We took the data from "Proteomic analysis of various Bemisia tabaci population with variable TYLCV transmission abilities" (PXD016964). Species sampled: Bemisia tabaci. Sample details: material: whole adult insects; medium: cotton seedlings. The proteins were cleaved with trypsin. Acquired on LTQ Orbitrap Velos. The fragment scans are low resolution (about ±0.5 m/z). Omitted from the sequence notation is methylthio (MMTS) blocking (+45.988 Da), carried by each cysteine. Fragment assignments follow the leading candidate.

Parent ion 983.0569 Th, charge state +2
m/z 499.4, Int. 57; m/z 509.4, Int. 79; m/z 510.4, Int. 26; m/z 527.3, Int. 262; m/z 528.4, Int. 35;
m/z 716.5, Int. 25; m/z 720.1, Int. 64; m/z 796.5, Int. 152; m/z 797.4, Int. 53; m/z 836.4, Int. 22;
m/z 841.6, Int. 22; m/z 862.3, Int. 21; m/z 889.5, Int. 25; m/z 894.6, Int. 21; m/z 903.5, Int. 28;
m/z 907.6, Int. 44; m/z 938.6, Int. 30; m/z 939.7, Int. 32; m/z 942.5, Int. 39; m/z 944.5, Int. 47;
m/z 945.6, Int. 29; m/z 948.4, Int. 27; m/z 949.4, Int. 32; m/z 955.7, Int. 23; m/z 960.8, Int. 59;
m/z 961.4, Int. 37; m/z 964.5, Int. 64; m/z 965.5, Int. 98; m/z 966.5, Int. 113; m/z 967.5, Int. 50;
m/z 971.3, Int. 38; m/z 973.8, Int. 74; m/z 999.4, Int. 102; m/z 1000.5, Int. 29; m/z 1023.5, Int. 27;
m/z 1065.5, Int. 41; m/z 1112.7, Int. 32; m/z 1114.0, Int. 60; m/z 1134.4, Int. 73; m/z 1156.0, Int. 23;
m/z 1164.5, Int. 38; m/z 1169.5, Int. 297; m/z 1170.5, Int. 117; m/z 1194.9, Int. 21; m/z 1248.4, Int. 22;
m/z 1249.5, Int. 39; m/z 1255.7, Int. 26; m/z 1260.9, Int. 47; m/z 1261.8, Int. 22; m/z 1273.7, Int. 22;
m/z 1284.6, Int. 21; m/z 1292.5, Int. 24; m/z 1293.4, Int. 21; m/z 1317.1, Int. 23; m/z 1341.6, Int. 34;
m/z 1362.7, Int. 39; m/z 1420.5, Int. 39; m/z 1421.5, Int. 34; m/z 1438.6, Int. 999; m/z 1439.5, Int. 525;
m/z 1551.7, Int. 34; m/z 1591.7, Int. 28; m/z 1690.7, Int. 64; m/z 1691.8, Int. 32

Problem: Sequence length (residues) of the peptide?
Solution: The peptide has 20 residues.

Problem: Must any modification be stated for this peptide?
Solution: No, nothing to report.

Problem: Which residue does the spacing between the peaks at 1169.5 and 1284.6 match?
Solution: The step is 115.1; aspartate (D) has residue mass 115.0 and matches it.

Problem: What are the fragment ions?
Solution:
942.5 → y9+
999.4 → y10+
1169.5 → y12+
1284.6 → y13+
1341.6 → y14+
1438.6 → y15+
1551.7 → y16+
527.3 → b5+
966.5 → b10+
1023.5 → b11+
1249.5 → b13+
1362.7 → b14+
1591.7 → b17+
1690.7 → b18+
1420.5 → y15-H2O+
836.4 → b9-NH3+
948.4 → b10-H2O+
949.4 → b10-NH3+
796.5 → b8+ or b17++
528.4 → b5+ M+1
967.5 → b10+ M+1
1000.5 → y10+ M+1
1170.5 → y12+ M+1
1439.5 → y15+ M+1
1691.8 → b18+ M+1

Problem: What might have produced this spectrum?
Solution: KATLIPGDGIGPEISAAVQK [99%]

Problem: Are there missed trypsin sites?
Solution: 1 (after K1).

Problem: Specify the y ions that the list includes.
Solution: y9, y10, y12, y13, y14, y15 and y16.

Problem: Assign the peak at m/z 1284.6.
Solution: The m/z 1284.6 peak is y13+, meaning the last 13 residues (DGIGPEISAAVQK), charge 1+.